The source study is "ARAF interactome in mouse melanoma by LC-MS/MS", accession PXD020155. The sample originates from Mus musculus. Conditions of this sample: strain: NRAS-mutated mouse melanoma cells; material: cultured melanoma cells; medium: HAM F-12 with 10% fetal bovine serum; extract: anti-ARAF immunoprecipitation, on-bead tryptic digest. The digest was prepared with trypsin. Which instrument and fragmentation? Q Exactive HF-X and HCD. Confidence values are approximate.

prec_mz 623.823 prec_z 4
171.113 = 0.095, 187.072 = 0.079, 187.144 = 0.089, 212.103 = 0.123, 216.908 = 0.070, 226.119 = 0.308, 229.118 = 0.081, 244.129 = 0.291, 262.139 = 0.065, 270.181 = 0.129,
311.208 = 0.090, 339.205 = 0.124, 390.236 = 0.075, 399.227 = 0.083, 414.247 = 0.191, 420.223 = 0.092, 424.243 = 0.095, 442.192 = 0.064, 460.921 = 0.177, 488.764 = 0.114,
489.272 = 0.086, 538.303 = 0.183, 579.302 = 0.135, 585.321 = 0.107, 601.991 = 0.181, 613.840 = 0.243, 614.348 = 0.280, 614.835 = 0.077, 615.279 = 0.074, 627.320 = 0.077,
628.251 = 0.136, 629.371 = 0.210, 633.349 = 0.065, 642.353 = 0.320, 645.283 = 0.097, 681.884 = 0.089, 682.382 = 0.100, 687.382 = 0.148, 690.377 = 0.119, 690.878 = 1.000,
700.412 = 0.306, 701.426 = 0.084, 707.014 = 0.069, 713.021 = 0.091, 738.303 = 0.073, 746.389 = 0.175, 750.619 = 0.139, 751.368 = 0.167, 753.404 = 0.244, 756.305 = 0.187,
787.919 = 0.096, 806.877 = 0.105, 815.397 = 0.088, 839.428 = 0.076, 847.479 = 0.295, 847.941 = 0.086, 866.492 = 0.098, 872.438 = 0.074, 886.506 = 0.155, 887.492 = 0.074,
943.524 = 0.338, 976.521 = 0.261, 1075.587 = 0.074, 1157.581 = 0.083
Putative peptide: AATLPNTEGEQPGPSVGPVGKDKDK
Est. probability: 90%
PTMs: none; Elemental formula: C106H174N30O39; Calculated monoisotopic mass: 2491.2554 Da; Backbone bonds with an ion: 11 of 24
Identified fragments:
226.119 b3-H2O+
244.129 b3+
262.139 y2+
339.205 b4-H2O+
390.236 y3+
442.192 int PNTE
460.921 y14+++
613.840 y12++
633.349 y5+
642.353 y13++
690.377 y6+
690.878 y14++
746.389 y15-NH3++
839.428 y17-NH3++
847.941 y17++
886.506 y8+
943.524 y9+
Looks chimeric with: GIVEFASKPAAR/2 at m/z 623.35, with b2+ 171.113, b3+ 270.181, y4+ 414.247, y6+ 629.371, y7+ 700.412, y8+ 847.479, y9+ 976.521, y10+ 1075.587